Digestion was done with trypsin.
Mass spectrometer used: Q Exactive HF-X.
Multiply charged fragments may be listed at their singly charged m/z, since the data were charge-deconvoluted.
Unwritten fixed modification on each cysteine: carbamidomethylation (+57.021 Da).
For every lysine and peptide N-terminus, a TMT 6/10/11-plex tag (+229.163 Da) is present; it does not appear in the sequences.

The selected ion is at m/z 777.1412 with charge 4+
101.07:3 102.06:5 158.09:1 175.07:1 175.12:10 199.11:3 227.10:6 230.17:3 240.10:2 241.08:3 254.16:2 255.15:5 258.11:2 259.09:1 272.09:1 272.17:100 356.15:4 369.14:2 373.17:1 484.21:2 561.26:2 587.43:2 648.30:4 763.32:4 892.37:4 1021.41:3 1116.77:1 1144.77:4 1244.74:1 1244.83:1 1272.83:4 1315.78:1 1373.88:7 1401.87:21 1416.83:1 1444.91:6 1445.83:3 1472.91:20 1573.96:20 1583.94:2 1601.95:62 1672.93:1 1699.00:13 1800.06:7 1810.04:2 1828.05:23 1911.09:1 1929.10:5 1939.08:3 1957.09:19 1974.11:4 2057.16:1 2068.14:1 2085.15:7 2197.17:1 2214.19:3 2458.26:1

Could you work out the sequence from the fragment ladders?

Converting the precursor at m/z 777.1412 (4+) to neutral mass gives 3104.536 Da.

y series | from C-terminus | start H2O + H+ (19.018):
y1 175.12: +156.10 = R
y2 272.17: +97.05 = P
y 561.26: +289.09 = a gap that fits C(+57.02) + E (order open)
y 648.30: +87.04 = S
y 763.32: +115.02 = D
y 892.37: +129.05 = E
y 1021.41: +129.04 = E
What is left from the last y ion to MH+: 2084.13 = an open gap

b series (read from the N-terminus; start 1.007, a proton):
b1 587.43: +586.42 = K(+229.16) with the terminal +229.16
b 1144.77: +557.34 = an open gap
b 1272.83: +128.06 = Q
b 1401.87: +129.04 = E
b 1472.91: +71.04 = A
b 1601.95: +129.04 = E
b 1699.00: +97.05 = P
b 1828.05: +129.05 = E
b 1957.09: +129.04 = E
b 2085.15: +128.06 = Q
b 2214.19: +129.04 = E
b 2458.26: +244.07 = a gap that fits D + E, or M(+15.99) + P (order open)

From these steps alone: K<gap 557.34>QEAEPEEQEEDS<gap 289.09>PR.

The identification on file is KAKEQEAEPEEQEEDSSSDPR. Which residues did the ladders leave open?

AK[TMT6plex]E weighs 557.338, for the gap of 557.34.
SSD weighs 289.091, for the gap of 289.09.
The peptide's calculated mass is 3104.535 Da.

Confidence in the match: almost certain
Fragment matches:
Q immonium: 101.07
E immonium: 102.06
y1-17: 158.09
internal SS: 175.07
y1: 175.12
internal EP-28: 199.11
internal EP: 227.10
cleaved tag: 230.17
internal EQ-18: 240.10
internal EE-18: 241.08
y2-18: 254.16
y2-17: 255.15
internal EQ: 258.11
internal EE: 259.09
y2: 272.17
internal EPE: 356.15
internal PEEQ: 484.21
y5: 561.26
b1: 587.43
y6: 648.30
y7: 763.32
y8: 892.37
y9: 1021.41
a4: 1116.77
b4: 1144.77
a5: 1244.83
b5: 1272.83
a6: 1373.88
b6: 1401.87
a7: 1444.91
b7: 1472.91
a8: 1573.96
b8-18: 1583.94
b8: 1601.95
b9: 1699.00
a10: 1800.06
b10-18: 1810.04
b10: 1828.05
a11: 1929.10
b11-18: 1939.08
b11: 1957.09
a12: 2057.16
b12-17: 2068.14
b12: 2085.15
b13-17: 2197.17
b13: 2214.19
b15: 2458.26